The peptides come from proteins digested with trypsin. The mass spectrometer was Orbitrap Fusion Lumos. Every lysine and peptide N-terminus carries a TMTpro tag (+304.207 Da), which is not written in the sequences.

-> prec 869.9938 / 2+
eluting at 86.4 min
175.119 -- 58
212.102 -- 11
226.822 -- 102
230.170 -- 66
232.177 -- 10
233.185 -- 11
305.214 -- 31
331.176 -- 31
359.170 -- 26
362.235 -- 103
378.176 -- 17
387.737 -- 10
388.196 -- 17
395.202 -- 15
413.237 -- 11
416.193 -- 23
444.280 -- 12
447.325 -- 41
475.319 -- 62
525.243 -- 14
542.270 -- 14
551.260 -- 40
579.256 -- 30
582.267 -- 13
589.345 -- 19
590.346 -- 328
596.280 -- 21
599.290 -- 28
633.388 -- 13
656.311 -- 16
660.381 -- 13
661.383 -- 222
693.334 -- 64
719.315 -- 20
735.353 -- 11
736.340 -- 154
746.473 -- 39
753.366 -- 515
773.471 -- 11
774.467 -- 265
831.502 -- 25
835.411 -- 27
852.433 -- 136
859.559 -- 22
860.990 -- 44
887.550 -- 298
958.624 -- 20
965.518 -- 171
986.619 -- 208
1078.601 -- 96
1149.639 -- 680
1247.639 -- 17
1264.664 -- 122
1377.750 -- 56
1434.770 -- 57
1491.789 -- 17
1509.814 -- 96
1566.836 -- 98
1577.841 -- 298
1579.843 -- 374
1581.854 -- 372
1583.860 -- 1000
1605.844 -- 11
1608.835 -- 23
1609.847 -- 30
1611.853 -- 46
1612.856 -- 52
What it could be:
1. GLDAILVPGGFGYR (high)
Modifications: only the fixed ones; Elemental formula: C75[13C]7H128N18[15N]2O21; Error: -0.5 ppm; Neutral mass: 1737.973 Da
Matched peaks:
y1 175.119
internal PGG 212.102
whole tag 305.214
internal PGGF 359.170
b1 362.235
y3-NH3 378.176
y3 395.202
internal LDAI 413.237
internal PGGFG 416.193
a2 447.325
b2 475.319
y4-NH3 525.243
y4 542.270
internal PGGFGY 579.256
y5-NH3 582.267
b3 590.346
y5 599.290
a4 633.388
y6 656.311
b4 661.383
y7-NH3 736.340
a5 746.473
y7 753.366
b5 774.467
y8-NH3 835.411
y8 852.433
a6 859.559
p-H2O(2+) 860.990
b6 887.550
a7 958.624
y9 965.518
b7 986.619
y10 1078.601
y11 1149.639
y12-NH3 1247.639
y12 1264.664
y13 1377.750